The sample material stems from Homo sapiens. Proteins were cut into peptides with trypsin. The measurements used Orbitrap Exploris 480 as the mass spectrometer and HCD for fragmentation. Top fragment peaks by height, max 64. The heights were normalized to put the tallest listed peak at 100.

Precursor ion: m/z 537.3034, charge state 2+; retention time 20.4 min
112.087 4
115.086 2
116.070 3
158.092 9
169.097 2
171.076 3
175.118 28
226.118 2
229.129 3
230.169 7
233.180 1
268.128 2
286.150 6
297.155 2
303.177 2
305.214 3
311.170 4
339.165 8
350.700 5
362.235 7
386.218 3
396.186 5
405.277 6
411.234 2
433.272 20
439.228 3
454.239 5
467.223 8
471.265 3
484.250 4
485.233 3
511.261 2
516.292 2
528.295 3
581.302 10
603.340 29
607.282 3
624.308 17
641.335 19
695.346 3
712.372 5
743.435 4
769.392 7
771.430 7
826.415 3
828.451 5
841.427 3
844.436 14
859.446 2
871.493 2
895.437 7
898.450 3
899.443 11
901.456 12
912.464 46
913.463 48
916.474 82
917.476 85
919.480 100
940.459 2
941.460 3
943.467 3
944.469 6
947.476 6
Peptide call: (tmtpro)-GAP(ox)GPAGAR
Reliability: fair, 75%
Peak annotations:
112.087 4 imm. R-NH3
115.086 2 none
116.070 3 none
158.092 9 y1-NH3
169.097 2 none
171.076 3 none
175.118 28 y1
226.118 2 int(GPA)
229.129 3 y2-NH3
230.169 7 none
233.180 1 none
268.128 2 int(P(ox)GP)
286.150 6 y3-NH3
297.155 2 int(PAGA)
303.177 2 y3
305.214 3 intact tag
311.170 4 none
339.165 8 int(AP(ox)GP)
350.700 5 none
362.235 7 b1
386.218 3 none
396.186 5 int(P(ox)GPAG)
405.277 6 a2
411.234 2 none
433.272 20 b2
439.228 3 none
454.239 5 y5-NH3
467.223 8 int(P(ox)GPAGA)
471.265 3 y5
484.250 4 none
485.233 3 none
511.261 2 y6-NH3
516.292 2 none
528.295 3 none
581.302 10 none
603.340 29 b4
607.282 3 none
624.308 17 y7-NH3
641.335 19 y7
695.346 3 y8-NH3
712.372 5 y8
743.435 4 a6
769.392 7 none
771.430 7 b6
826.415 3 none
828.451 5 b7
841.427 3 none
844.436 14 none
859.446 2 none
871.493 2 none
895.437 7 none
898.450 3 none
899.443 11 none
901.456 12 none
912.464 46 none
913.463 48 none
916.474 82 none
917.476 85 none
919.480 100 none
940.459 2 none
941.460 3 none
943.467 3 none
944.469 6 none
947.476 6 none